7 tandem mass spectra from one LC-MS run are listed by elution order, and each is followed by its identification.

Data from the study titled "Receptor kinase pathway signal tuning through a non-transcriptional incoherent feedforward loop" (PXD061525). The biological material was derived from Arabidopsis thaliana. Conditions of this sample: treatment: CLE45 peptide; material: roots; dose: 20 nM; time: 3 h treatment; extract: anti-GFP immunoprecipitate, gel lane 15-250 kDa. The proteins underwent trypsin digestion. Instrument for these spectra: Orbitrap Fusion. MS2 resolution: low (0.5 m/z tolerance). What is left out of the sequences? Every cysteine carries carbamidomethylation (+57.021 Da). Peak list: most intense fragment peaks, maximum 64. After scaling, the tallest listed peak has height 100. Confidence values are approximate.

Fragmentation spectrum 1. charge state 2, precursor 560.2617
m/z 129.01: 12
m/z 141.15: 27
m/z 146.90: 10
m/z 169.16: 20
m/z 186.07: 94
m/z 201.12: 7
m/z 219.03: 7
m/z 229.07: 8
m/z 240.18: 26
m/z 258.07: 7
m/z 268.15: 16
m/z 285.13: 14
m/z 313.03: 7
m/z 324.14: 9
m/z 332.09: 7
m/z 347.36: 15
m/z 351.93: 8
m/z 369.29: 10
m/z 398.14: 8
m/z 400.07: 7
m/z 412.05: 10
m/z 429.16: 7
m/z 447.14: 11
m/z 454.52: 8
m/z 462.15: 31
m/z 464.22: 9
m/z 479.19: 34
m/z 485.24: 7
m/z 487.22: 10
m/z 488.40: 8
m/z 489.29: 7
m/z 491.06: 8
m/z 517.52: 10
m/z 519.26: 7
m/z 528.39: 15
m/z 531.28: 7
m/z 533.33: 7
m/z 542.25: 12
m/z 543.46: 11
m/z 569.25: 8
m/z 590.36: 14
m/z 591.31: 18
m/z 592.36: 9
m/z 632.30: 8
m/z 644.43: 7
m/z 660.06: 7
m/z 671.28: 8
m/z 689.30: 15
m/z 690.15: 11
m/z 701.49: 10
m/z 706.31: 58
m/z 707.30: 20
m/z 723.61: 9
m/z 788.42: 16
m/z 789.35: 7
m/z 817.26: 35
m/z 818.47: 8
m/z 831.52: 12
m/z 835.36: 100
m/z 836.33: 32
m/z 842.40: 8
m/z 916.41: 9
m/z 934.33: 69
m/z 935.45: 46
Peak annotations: 347.36 (y3 +SIK), 462.15 (y4 +D), 591.31 (y5 +E), 706.31 (y6 +D), 835.36 (y7 +E), 934.33 (y8 +V), 186.07 (b2 +AN), 285.13 (b3 +V), 129.01 (y1-18), 689.30 (y6-17), 916.41 (y8-18), 268.15 (b3-17), 592.36 (y5 M+1), 707.30 (y6 M+1), 836.33 (y7 M+1), 935.45 (y8 M+1)
Assignment: ANVEDEDSIK, 99%

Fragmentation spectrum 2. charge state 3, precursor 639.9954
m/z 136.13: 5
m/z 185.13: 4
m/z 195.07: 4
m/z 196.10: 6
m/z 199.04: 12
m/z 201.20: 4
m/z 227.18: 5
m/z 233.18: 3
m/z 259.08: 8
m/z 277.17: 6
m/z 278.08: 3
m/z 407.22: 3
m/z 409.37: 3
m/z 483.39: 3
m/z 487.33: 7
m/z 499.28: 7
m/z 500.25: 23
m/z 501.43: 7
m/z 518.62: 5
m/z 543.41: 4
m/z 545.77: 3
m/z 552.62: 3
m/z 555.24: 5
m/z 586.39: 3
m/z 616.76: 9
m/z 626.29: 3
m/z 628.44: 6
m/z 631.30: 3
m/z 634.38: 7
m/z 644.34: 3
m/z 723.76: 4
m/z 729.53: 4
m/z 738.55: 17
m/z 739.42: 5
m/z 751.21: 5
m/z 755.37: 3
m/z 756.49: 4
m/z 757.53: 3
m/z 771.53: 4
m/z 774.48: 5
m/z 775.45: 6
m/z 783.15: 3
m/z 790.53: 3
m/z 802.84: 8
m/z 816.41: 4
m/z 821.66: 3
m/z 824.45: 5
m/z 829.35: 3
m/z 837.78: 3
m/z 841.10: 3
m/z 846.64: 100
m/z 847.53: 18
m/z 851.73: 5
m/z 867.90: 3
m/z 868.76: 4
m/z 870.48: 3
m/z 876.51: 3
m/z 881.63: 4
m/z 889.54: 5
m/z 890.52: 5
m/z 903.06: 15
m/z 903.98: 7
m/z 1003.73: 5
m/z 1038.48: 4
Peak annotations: 407.22 (y3 +TMR), 876.51 (y8), 616.76 (y11(2+) +RAE), 738.55 (y14(2+) +GAD), 802.84 (y15(2+) +E), 846.64 (y16(2+) +S), 903.06 (y17(2+) +L), 227.18 (b2 +IL), 500.25 (b5 +SEG), 586.39 (b11(2+)), 756.49 (b15(2+)), 824.45 (b8-18), 199.04 (a2), 501.43 (b5 M+1)
Assignment: ILSEGADRAEELGAVTMR, 99%

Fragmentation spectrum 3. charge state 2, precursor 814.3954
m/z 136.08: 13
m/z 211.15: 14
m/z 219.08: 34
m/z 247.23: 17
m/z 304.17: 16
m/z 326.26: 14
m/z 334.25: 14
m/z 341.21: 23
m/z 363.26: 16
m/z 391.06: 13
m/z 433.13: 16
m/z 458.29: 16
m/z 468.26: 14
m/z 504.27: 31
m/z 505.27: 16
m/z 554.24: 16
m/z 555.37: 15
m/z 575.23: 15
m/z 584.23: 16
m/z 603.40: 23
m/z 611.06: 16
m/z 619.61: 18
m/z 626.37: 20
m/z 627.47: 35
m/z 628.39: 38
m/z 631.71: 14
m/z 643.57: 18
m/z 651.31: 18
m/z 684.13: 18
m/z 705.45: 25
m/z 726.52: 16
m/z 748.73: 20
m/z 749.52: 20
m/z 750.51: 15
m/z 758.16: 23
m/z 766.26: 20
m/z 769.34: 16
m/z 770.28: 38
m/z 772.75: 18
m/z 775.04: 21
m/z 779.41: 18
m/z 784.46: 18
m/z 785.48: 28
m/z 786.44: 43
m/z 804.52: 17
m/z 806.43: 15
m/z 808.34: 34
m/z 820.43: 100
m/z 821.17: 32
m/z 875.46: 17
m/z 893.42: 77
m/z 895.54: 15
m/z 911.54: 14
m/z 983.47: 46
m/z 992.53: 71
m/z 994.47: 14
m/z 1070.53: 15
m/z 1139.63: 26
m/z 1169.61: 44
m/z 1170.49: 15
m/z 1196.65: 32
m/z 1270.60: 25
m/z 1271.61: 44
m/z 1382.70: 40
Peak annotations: 820.43 (y7), 983.47 (y8 +Y), 1169.61 (y9 +W), 1270.60 (y10 +T), 211.15 (b2 +LP), 808.34 (b6), 136.08 (immonium Y), 1170.49 (y9 M+1)
Assignment: LPM[+15.9949]TWYPQDYVAK, 99%

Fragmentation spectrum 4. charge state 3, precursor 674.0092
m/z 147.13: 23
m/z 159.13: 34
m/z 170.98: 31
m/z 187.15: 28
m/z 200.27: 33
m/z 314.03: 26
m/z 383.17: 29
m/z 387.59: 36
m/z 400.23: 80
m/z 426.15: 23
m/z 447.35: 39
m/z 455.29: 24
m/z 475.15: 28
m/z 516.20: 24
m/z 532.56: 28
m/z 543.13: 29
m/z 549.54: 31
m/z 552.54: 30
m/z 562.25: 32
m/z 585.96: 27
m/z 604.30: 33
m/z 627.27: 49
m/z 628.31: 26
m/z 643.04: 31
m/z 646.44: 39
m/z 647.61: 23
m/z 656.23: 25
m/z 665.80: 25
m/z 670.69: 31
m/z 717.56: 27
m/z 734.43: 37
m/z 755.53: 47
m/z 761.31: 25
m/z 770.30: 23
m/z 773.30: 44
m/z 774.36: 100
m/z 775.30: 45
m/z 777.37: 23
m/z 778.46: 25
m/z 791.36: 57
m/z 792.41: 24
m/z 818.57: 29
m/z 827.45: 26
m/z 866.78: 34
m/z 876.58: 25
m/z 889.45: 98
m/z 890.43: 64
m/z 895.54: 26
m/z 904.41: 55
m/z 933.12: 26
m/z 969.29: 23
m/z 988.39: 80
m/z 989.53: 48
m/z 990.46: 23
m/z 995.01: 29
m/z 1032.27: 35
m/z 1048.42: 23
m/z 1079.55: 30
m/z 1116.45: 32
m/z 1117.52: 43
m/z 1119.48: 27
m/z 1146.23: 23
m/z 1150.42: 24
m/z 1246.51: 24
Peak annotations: 400.23 (y3 +PQR), 627.27 (y5 +NL), 314.03 (y5(2+)), 774.36 (y6 +F), 889.45 (y7 +D), 988.39 (y8 +V), 1116.45 (y9 +Q), 665.80 (y11(2+) +TI), 791.36 (b6), 904.41 (b7 +I), 1032.27 (b8 +Q), 1246.51 (b10 +VD), 383.17 (y3-17), 426.15 (b3-17), 773.30 (b6-18), 159.13 (immonium W), 628.31 (y5 M+1), 775.30 (y6 M+1), 792.41 (b6 M+1), 890.43 (y7 M+1), 989.53 (y8 M+1)
Assignment: KWQCSTIQVDFNLPQR, 99%

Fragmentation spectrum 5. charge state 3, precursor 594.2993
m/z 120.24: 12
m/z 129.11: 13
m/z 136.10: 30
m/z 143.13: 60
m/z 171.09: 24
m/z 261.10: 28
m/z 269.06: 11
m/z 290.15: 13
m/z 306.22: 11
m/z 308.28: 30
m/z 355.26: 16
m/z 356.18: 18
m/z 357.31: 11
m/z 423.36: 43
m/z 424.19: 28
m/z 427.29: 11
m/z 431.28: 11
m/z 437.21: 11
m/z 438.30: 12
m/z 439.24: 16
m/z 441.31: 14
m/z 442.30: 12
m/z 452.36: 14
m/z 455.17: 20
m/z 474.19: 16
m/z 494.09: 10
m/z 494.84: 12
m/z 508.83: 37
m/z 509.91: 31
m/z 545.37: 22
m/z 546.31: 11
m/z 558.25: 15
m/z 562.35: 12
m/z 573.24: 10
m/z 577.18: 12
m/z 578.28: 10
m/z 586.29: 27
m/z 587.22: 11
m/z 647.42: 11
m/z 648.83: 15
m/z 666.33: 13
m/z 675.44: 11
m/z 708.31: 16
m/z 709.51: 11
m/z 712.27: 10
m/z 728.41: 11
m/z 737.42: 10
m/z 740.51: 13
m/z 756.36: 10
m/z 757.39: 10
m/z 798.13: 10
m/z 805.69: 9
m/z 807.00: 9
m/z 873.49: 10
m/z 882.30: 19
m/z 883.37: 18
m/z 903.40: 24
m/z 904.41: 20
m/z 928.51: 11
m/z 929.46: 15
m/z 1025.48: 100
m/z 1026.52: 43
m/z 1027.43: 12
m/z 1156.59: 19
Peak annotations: 261.10 (y2 +NK), 431.28 (y4 +AV), 545.37 (y5 +N), 708.31 (y6 +Y), 928.51 (y8 +GY), 1025.48 (y9 +P), 1156.59 (y10 +M), 647.42 (y11(2+) +H), 171.09 (b2 +GL), 756.36 (b7), 427.29 (b8(2+) +P), 129.11 (y1-18), 143.13 (a2), 290.15 (a3), 728.41 (a7), 136.10 (immonium Y), 1026.52 (y9 M+1)
Assignment: GLFGIHMPGYYNAVNK, 99%

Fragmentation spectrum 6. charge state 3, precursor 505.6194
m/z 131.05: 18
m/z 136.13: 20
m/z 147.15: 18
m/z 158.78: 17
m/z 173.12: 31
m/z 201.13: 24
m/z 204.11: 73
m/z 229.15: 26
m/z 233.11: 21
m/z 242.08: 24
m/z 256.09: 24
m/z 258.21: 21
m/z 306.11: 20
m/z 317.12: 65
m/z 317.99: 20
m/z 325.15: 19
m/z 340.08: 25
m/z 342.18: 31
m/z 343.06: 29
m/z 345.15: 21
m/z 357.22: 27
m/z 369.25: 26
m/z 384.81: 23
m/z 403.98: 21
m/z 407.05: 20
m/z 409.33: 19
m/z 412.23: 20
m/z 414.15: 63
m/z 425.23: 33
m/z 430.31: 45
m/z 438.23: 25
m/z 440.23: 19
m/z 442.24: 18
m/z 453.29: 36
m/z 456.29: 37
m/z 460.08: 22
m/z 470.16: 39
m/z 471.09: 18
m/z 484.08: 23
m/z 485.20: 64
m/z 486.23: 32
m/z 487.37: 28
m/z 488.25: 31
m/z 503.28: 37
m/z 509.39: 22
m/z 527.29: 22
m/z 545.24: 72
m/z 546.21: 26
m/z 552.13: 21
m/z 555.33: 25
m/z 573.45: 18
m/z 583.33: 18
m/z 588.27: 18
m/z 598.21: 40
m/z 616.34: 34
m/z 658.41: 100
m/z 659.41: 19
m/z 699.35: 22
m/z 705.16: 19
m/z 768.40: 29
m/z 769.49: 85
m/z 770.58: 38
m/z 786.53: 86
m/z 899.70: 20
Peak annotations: 147.15 (y1 +K), 204.11 (y2 +G), 317.12 (y3 +I), 430.31 (y4 +L), 658.41 (y6 +LD), 786.53 (y7 +Q), 201.13 (b2 +LS), 616.34 (b7), 173.12 (a2), 527.29 (y5-18 or b6-18), 545.24 (b6 or y5), 659.41 (y6 M+1)
Assignment: LSASDAAIQLDLIGK, 99%

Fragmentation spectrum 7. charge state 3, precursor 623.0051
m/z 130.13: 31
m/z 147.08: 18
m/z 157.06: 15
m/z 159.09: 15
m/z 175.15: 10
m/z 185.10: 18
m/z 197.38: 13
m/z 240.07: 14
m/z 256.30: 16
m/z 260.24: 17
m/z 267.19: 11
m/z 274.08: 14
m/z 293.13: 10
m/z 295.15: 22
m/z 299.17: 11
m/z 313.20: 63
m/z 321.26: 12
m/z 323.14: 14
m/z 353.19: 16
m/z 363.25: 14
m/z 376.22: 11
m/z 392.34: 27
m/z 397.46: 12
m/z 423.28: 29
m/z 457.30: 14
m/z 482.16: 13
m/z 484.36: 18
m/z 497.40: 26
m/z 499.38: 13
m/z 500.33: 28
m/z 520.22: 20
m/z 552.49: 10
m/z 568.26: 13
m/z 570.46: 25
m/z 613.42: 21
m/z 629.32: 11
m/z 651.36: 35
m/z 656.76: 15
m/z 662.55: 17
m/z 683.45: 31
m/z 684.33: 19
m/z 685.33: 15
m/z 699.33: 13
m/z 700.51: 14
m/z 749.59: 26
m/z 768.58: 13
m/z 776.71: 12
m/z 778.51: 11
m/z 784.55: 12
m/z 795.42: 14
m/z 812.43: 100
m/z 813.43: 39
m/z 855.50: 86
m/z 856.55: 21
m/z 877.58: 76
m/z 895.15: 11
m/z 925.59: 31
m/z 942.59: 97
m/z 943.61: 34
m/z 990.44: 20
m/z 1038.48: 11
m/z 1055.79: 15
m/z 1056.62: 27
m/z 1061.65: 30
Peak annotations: 147.08 (y1 +K), 260.24 (y2 +I), 423.28 (y3 +Y), 552.49 (y4 +E), 651.36 (y5 +V), 855.50 (y7 +GF), 942.59 (y8 +S), 313.20 (b3 +KAI), 497.40 (b5 +PS), 683.45 (b6 +W), 812.43 (b7 +E), 925.59 (b8 +L), 130.13 (y1-17), 392.34 (b4-18), 795.42 (b7-17 or b14-18(2+)), 159.09 (immonium W), 813.43 (b7 M+1), 856.55 (y7 M+1), 943.61 (y8 M+1)
Assignment: KAIPSWELSGFVEYIK, 99%